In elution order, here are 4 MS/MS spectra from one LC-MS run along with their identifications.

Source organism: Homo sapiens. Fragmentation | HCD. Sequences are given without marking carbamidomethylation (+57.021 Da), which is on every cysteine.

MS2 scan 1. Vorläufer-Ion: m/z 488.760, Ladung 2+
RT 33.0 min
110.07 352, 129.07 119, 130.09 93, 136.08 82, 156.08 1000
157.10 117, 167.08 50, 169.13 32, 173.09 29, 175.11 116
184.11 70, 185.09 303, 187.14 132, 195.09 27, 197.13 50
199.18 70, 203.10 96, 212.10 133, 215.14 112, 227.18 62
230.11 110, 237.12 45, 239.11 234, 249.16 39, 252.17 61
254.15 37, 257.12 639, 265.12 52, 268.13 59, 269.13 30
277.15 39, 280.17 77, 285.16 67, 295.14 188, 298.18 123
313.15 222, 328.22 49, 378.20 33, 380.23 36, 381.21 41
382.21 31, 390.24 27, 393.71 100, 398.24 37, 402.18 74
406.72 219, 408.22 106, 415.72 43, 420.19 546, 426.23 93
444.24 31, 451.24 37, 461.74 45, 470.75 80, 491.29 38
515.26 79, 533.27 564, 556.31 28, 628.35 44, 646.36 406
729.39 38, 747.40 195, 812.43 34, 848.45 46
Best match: GATTLIYTH - 99%
Protein's organism: Homo sapiens
Fragment ions: y1 = 156.08, y2 = 257.12, y3 = 420.19, y4 = 533.27, y5 = 646.36, y6 = 747.40, y7 = 848.45, b2 = 129.07, b3 = 230.11, b5 = 444.24, y2-H2O = 239.11, y3-H2O = 402.18, y4-H2O = 515.26, y5-H2O = 628.35, y6-H2O = 729.39, y7-H2O(2+) = 415.72, y8-H2O(2+) = 451.24, b3-H2O = 212.10, b4-H2O = 313.15, b5-H2O = 426.23, AT internal = 173.09, TT-CO internal = 175.11, TT-H2O internal = 185.09, TL-CO internal = 187.14, TL-H2O internal = 197.13, LI-CO internal = 199.18, TT internal = 203.10, TL internal = 215.14, LI internal = 227.18, YT-CO internal = 237.12, IY-CO internal = 249.16, YT internal = 265.12, IY internal = 277.15, TLI internal = 328.22, IYT internal = 378.20, TLIY internal = 491.29, Imm-H = 110.07, Imm-Y = 136.08

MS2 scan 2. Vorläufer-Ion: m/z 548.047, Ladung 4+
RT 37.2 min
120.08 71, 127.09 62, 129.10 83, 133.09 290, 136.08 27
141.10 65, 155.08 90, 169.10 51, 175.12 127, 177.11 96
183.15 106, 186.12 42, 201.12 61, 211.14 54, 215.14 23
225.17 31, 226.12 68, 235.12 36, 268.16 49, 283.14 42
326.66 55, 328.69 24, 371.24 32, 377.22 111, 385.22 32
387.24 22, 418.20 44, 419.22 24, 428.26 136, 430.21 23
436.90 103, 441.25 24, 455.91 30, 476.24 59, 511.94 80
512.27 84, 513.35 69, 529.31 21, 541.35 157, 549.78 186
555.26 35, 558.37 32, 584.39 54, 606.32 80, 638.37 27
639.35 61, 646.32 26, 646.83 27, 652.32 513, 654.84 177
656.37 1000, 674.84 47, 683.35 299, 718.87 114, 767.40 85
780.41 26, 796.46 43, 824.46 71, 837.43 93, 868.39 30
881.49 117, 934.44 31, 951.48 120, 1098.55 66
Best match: RITGLDPAGPLFNGKPHQDR - 99%
Protein's organism: Homo sapiens
Fragment ions: y1 = 175.12, y3 = 418.20, y4 = 555.26, y5 = 652.32, y5(2+) = 326.66, y6 = 780.41, y7 = 837.43, y7(2+) = 419.22, y8 = 951.48, y8(2+) = 476.24, y9 = 1098.55, y9(2+) = 549.78, y10(2+) = 606.32, y11(2+) = 654.84, y11(3+) = 436.90, y12(2+) = 683.35, y12(3+) = 455.91, y13(2+) = 718.87, y14(2+) = 767.40, y14(3+) = 511.94, b3 = 371.24, b3(2+) = 186.12, b4 = 428.26, b5 = 541.35, b6 = 656.37, b6(2+) = 328.69, b7(2+) = 377.22, b8 = 824.46, b9 = 881.49, b9(2+) = 441.25, y12-NH3(2+) = 674.84, b2-NH3(2+) = 127.09, b6-H2O = 638.37, b6-NH3 = 639.35, a5 = 513.35, a8 = 796.46, PA-CO internal = 141.10, GP internal = 155.08, PA internal = 169.10, PL-CO internal = 183.15, PL internal = 211.14, IT internal = 215.14, PAG internal = 226.12, PH internal = 235.12, GPL internal = 268.16, Imm-F = 120.08, y14(3+) 13C = 512.27

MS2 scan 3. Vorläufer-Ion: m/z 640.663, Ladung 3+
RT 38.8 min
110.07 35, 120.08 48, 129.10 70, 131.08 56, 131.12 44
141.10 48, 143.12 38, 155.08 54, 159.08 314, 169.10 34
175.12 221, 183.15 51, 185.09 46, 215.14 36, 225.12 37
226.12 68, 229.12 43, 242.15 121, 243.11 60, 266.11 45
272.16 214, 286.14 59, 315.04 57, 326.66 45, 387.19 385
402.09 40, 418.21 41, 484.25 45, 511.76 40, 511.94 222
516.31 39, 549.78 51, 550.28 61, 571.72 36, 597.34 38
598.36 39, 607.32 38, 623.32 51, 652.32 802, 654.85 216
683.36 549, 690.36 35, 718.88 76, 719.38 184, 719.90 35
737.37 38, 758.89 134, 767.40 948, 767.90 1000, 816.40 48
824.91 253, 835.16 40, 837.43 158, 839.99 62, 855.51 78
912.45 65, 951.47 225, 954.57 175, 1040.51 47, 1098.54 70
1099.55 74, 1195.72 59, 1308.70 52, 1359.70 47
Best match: TGLDPAGPLFNGKPHQDR - 99%
Protein's organism: Homo sapiens
Fragment ions: y1 = 175.12, y3 = 418.21, y5 = 652.32, y5(2+) = 326.66, y7 = 837.43, y8 = 951.47, y9 = 1098.54, y9(2+) = 549.78, y11(2+) = 654.85, y13(2+) = 718.88, y14(2+) = 767.40, y15(2+) = 824.91, y15(3+) = 550.28, b2 = 159.08, b3 = 272.16, b4 = 387.19, b14(2+) = 683.36, y14-NH3(2+) = 758.89, y15-NH3(2+) = 816.40, a2 = 131.08, PA-CO internal = 141.10, GP internal = 155.08, PA internal = 169.10, PAG internal = 226.12, LD internal = 229.12, GLD internal = 286.14, Imm-H = 110.07, Imm-F = 120.08, y14(2+) 13C = 767.90

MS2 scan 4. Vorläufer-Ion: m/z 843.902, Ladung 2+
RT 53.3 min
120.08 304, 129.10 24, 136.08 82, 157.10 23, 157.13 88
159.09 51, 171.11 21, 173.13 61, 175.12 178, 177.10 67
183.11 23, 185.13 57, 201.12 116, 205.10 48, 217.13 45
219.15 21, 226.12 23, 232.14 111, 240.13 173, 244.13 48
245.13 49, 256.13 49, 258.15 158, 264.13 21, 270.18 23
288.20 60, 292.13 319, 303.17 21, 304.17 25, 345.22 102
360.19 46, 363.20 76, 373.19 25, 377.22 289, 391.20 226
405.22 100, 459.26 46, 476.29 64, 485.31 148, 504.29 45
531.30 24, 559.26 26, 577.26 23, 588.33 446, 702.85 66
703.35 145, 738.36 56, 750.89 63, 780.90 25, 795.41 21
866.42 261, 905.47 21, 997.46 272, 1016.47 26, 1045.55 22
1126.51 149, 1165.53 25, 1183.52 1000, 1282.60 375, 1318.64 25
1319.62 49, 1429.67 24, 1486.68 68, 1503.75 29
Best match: ISGFVGEMYDGWLGR - 99%
Protein's organism: Homo sapiens
Fragment ions: y1 = 175.12, y2 = 232.14, y3 = 345.22, y4 = 531.30, y5 = 588.33, y6 = 703.35, y7 = 866.42, y8 = 997.46, y9 = 1126.51, y10 = 1183.52, y11 = 1282.60, y12 = 1429.67, y13 = 1486.68, b2 = 201.12, b3 = 258.15, b4 = 405.22, b5 = 504.29, b2-H2O = 183.11, b3-H2O = 240.13, a2 = 173.13, a4 = 377.22, a5 = 476.29, VG-CO internal = 129.10, VG internal = 157.10, LG internal = 171.11, GF-CO internal = 177.10, GF internal = 205.10, SGF internal = 292.13, GFV internal = 304.17, SGFV internal = 391.20, Imm-F = 120.08, Imm-Y = 136.08, Imm-W = 159.09